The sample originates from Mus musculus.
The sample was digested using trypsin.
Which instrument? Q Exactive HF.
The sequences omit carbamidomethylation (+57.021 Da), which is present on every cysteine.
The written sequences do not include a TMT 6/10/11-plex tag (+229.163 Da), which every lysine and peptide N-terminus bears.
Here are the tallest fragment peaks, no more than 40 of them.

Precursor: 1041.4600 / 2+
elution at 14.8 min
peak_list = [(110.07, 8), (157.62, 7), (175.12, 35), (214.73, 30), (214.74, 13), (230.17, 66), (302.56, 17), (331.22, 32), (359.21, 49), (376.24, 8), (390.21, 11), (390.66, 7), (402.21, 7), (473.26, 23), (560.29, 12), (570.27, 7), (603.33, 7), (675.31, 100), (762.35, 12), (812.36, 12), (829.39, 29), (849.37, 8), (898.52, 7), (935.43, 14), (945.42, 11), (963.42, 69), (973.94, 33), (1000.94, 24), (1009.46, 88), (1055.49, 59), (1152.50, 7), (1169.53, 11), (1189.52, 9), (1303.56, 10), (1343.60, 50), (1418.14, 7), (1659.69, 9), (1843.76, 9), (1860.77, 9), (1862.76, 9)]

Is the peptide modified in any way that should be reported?
Yes, modified as follows: oxidation on M13.

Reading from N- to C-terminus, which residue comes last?
R (arginine).

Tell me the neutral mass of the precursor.
2080.905 Da. Working: subtract the proton mass 1.00728 from the m/z, then multiply by 2.

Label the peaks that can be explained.
b_4	675.31
prec-64^2	1009.46
b_7	963.42
whole tag	230.17
y_9-64	1055.49
y_12-64	1343.60
b_1	359.21
y_1	175.12
a_1	331.22
y_7-64	829.39
b_2	473.26
a_7	935.43
b_3	560.29
b_5	762.35
b_7-18	945.42
y_10-64	1169.53
y_3	390.21
b_10	1303.56
y_15-64	1659.69
b_9	1189.52

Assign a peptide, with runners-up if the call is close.
ENSDSSNPENQNM(+15.99)NTR
Confidence: 99%

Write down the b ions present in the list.
b1, b2, b3, b4, b5, b7, b9 and b10.

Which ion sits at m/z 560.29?
Ion: b_3. m/z: 560.29. Corresponds to the first 3 residues (ENS), charge 1+.

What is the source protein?
Protein phosphatase 1 regulatory subunit 3A (Ppp1r3a, Q99MR9), residues 612 to 627.

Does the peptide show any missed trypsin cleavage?
Zero.